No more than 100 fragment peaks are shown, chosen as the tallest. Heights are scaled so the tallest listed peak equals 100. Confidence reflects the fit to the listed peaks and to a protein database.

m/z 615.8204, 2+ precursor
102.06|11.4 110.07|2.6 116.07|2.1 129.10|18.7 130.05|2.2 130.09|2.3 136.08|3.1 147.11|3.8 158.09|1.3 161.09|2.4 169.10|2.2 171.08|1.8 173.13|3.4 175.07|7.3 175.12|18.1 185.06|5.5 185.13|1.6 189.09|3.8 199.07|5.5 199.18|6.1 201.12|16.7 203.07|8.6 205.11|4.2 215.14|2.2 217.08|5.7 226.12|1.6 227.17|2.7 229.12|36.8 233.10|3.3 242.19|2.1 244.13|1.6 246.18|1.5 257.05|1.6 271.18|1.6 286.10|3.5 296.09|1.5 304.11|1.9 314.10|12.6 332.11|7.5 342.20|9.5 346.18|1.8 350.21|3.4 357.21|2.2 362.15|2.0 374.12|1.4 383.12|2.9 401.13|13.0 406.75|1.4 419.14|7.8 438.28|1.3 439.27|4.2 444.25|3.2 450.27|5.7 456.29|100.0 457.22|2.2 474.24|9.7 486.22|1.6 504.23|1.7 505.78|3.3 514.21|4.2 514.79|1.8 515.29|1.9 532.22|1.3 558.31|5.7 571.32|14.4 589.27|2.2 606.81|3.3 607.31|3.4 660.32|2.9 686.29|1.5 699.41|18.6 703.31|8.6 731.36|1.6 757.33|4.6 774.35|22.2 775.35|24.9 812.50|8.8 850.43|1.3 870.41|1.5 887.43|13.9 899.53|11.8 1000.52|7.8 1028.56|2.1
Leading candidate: DSESLKDPALR (prob. 0.99)
Mods: none; Molecular formula: C51H87N15O20; Explained intensity: 66%; Backbone bonds with an ion: 8 of 10; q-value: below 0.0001; Order taken from the database: P8-L10
Peaks accounted for: 102.06 imm(E); 158.09 y1-17; 169.10 int. PA; 173.13 int. SL-28; 175.07 a2; 175.12 y1; 185.06 b2-18; 185.13 int. AL; 189.09 int. SE-28; 199.07 int. SE-18; 201.12 int. SL; 203.07 b2; 217.08 int. SE; 242.19 int. LK; 244.13 int. KD; 271.18 y2-17; 304.11 a3; 314.10 b3-18; 332.11 b3; 350.21 y6^2; 357.21 int. LKD; 401.13 b4-18; 406.75 y7^2; 419.14 b4; 438.28 y4-18; 439.27 y4-17; 444.25 int. SLKD; 450.27 y8^2; 456.29 y4; 504.23 a5; 505.78 y9-18^2; 514.21 b5-18; 514.79 y9^2; 515.29 y9^2 M+1; 532.22 b5; 558.31 y10^2; 571.32 y5; 606.81 p-18^2; 607.31 p-18^2 M+1; 660.32 b6; 699.41 y6; 757.33 b7-18; 775.35 b7; 812.50 y7; 899.53 y8; 1028.56 y9

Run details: Sample organism: Drosophila melanogaster. Peptides were produced with trypsin as the protease. Instrument: Q Exactive, HCD.